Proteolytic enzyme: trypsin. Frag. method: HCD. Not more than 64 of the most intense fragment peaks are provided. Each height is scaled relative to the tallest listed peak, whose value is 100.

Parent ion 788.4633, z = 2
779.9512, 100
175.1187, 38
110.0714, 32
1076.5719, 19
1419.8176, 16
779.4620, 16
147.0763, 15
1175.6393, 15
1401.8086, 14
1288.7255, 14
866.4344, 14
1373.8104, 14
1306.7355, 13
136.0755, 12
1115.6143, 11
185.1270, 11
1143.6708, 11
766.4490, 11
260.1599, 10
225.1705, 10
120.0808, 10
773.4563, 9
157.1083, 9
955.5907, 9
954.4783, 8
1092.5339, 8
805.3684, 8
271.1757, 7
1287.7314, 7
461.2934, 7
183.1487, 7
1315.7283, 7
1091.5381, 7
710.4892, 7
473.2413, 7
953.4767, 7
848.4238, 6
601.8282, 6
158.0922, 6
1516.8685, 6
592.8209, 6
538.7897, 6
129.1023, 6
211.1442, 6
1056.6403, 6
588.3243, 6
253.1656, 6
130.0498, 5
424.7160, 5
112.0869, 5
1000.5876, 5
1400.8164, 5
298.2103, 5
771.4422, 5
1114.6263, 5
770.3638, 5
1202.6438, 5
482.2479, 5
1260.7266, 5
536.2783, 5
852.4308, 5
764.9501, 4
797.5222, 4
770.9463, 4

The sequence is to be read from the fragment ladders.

The precursor ion at m/z 788.4633 carries charge 2+, so its neutral mass is 1574.912 Da.

The y series is read from the C-terminus and starts from water plus a proton (19.018):
y1 175.1187: +156.1009 = R
y(n) 710.4892: +535.3705 = unidentified residues
y(n) 797.5222: +87.0330 = S
y(n) 955.5907: +158.0685 = a gap, perhaps A + S, or G + T
y(n) 1056.6403: +101.0496 = T
y(n) 1143.6708: +87.0305 = S
y(n) 1306.7355: +163.0647 = Y
y(n) 1419.8176: +113.0821 = L/I
Remaining mass between the last y ion and MH+: 156.10 = R

Series: b; read from: N-terminus; start: a proton (1.007):
b(n) 866.4344: +865.4271 = unidentified residues
b(n) 1076.5719: +210.1375 = a gap, perhaps L/I + P
b(n) 1175.6393: +99.0674 = V
b(n) 1288.7255: +113.0862 = L/I
b(n) 1401.8086: +113.0831 = L/I
Last b ion to MH+ minus water: 156.10 = R

Reading, N- to C-terminus: RLYST<gap 158.0685>S<gap 210.1375>VLLR (unresolved stretches are given as masses). Any L could be I.

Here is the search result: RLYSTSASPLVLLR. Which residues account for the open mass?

SA weighs 158.069, for the gap of 158.0685.
PL weighs 210.137, for the gap of 210.1375.
The whole peptide comes to 1574.914 Da, against 1574.912 measured.

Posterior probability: 99%
Peaks accounted for: imm. R-NH3 = 112.0869 | imm. Y = 136.0755 | y1-H2O = 157.1083 | y1-NH3 = 158.0922 | y1 = 175.1187 | int(PL-CO) = 183.1487 | int(PL) = 211.1442 | b2-NH3 = 253.1656 | y2-NH3 = 271.1757 | b8-H2O²⁺ = 424.7160 | b9-H2O²⁺ = 473.2413 | b9²⁺ = 482.2479 | b10²⁺ = 538.7897 | b11²⁺ = 588.3243 | y6 = 710.4892 | prec-H2O²⁺ = 779.4620 | prec-NH3²⁺ = 779.9512 | y7 = 797.5222 | b8-H2O = 848.4238 | b8 = 866.4344 | y9 = 955.5907 | y10 = 1056.6403 | b10 = 1076.5719 | y11 = 1143.6708 | b11 = 1175.6393 | a12 = 1260.7266 | b12 = 1288.7255 | y12 = 1306.7355 | a13 = 1373.8104 | b13 = 1401.8086 | y13 = 1419.8176